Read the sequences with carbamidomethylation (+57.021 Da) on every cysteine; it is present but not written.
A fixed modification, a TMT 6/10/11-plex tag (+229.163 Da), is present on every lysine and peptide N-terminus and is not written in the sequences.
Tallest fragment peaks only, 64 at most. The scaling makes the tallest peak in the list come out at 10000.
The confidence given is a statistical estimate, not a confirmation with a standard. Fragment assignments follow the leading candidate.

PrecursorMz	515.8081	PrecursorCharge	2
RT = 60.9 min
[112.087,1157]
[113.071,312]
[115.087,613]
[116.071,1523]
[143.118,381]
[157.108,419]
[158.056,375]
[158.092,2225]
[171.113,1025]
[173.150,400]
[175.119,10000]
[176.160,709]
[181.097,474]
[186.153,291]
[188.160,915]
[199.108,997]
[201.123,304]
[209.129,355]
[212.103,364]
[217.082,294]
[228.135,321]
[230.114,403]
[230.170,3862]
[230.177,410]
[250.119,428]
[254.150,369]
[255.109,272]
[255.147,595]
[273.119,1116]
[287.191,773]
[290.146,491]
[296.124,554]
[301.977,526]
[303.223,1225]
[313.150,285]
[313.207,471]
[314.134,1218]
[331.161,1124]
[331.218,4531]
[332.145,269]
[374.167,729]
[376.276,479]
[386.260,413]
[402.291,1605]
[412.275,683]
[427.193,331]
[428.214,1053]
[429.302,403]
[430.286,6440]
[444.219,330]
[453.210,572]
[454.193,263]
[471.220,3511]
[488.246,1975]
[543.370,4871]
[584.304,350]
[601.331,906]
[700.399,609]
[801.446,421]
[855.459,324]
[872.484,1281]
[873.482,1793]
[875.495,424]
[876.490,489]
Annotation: 175.119 y1+ +R | 290.146 y2+ +D | 488.246 y4+ +PT | 601.331 y5+ +L | 700.399 y6+ +V | 331.218 b1+ +T | 430.286 b2+ +V | 543.370 b3+ +L | 157.108 y1-H2O+ | 158.092 y1-NH3+ | 273.119 y2-NH3+ | 374.167 y3-NH3+ | 471.220 y4-NH3+ | 584.304 y5-NH3+ | 412.275 b2-H2O+ | 303.223 a1+ | 402.291 a2+ | 171.113 internal-PT-CO | 181.097 internal-PT-H2O | 199.108 internal-PT | 217.082 internal-TD | 296.124 internal-PTD-H2O | 314.134 internal-PTD | 112.087 immonium R-NH3 | 230.170 intact tag
Candidate: TVLPTDR
Est. probability: 0.99
Competing matches: n/a
Chemical formula: C42[13C]4H80N11[15N]O14
Error: -0.5 ppm
Backbone bonds with an ion: 5 of 6
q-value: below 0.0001
Organism: Drosophila melanogaster
Observed mass: 1029.602 Da

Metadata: The sample originates from Drosophila melanogaster. The sample: material: whole embryos; time: 3-5 h after egg laying (post-MZT); extract: iPOND streptavidin pull-down of EdU-labelled nascent chromatin; multiplexed conditions: EdU pulse and thymidine chase replicates. The peptides come from proteins digested with trypsin. The peptide ions were fragmented by HCD.